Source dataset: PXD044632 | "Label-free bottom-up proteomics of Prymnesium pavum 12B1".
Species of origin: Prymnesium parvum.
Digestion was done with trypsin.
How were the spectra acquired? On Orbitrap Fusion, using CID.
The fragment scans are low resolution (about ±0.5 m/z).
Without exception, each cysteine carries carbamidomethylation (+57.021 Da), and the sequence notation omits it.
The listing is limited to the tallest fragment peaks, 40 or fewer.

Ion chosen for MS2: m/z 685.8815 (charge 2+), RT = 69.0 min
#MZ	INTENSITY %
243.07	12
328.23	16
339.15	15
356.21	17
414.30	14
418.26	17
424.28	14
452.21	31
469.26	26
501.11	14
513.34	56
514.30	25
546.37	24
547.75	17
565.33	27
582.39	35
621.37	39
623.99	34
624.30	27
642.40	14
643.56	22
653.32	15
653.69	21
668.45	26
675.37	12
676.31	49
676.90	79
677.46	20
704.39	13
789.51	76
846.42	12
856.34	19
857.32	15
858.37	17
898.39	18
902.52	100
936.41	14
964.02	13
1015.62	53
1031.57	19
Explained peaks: 418.26 (y4), 546.37 (y5 +Q), 675.37 (y6 +E), 789.51 (y7 +N), 902.52 (y8 +L), 1015.62 (y9 +L), 243.07 (b3 +AGN), 356.21 (b4 +L), 469.26 (b5 +L), 582.39 (b6 +L), 339.15 (b4-NH3), 565.33 (b6-NH3), 328.23 (a4), 668.45 (a7), 452.21 (b5-NH3 or y8 2+), 676.90 (precursor-H2O 2+)
Top hit: AGNLLLNEQGTIK, 0.99
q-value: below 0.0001
From protein: non-specific serine/threonine protein kinase (AB1Y20_005419, A0AB34J6G6)
Residues: 151-163
Taxon: Prymnesium parvum
Measured neutral mass: 1369.748 Da